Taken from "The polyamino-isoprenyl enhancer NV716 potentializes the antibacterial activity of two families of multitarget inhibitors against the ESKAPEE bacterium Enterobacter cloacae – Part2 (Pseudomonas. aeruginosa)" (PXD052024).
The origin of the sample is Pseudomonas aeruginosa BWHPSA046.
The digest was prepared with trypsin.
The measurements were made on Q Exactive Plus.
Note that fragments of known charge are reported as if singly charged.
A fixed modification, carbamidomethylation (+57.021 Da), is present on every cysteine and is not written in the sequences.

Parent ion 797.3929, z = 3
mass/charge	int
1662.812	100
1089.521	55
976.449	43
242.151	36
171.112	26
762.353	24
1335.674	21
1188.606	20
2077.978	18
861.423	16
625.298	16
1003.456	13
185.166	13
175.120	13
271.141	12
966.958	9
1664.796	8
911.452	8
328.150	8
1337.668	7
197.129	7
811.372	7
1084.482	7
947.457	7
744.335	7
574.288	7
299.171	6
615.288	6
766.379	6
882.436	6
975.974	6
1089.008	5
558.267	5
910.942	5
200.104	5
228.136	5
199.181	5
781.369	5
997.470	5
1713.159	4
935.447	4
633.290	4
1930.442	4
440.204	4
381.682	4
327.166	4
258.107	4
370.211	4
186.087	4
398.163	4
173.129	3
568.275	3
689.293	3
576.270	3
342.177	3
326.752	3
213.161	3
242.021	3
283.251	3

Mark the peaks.
y1 +R: 175.120
y4 +ETY: 568.275
y5 +G: 625.298
y6 +H: 762.353
y6^2+: 381.682
y7 +V: 861.423
y8 +D: 976.449
y9 +I: 1089.521
y10 +V: 1188.606
y11 +F: 1335.674
y14 +PTE: 1662.812
y15^2+ +T: 882.436
y16^2+ +G: 910.942
y19 +GAE: 2077.978
b2 +VA: 171.112
b3 +A: 242.151
b5 +AG: 370.211
y6-18: 744.335
y17-17^2+: 966.958
int VI-28: 185.166
int AAG: 200.104
int VI: 213.161
int GAE: 258.107
int AAAG: 271.141
int PTE: 328.150
int PTEFV: 574.288
y16^2+ iso1: 911.452

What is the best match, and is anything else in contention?
VAAAGAEGTPTEFVIDVHGETYR - confident

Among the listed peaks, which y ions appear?
y1, y4, y5, y6, y7, y8, y9, y10, y11, y14, y15, y16 and y19.

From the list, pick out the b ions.
b2, b3 and b5.